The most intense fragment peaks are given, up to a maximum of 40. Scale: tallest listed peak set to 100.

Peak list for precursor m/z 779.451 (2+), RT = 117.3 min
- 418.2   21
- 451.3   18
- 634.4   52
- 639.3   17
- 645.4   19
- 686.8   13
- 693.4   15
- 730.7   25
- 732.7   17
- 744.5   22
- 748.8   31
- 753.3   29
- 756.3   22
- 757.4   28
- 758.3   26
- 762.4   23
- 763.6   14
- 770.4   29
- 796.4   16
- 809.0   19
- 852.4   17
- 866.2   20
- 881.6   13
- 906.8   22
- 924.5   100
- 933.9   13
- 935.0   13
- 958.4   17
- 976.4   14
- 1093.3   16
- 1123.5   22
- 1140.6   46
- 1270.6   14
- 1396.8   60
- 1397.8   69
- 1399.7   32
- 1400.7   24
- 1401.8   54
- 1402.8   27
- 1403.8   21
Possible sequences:
- [TMTpro]-LTDQTLFFLR 0.99
Molecular formula: C67[13C]7H117N15[15N]2O19
Intensity explained: 35%
Cleavages seen: 5 of 9
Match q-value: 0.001
Neutral mass: 1556.887 Da
Stretches of unproven order: T2-D3, T5-L6, L9-R10
Explained peaks:
796.4 y(6)
924.5 y(7)
1140.6 y(9)
634.4 b(3)
762.4 b(4)
976.4 b(6)
1270.6 b(8)
744.5 b(4)-H2O
958.4 b(6)-H2O
418.2 b(1) or y(3)-NH3
1123.5 y(9)-NH3 or b(7)
770.4 precursor-H2O^2

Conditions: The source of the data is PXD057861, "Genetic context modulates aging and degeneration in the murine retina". organism=Mus musculus. Sample details: material: retina; mixed conditions: nine mouse strains at 4, 12 and 18 months, both sexes, plus pooled carrier channel. Protein cleavage by trypsin. The fragmentation method was CID, and the measurements were made on Orbitrap Eclipse. Fragment m/z values are accurate only to about 0.5.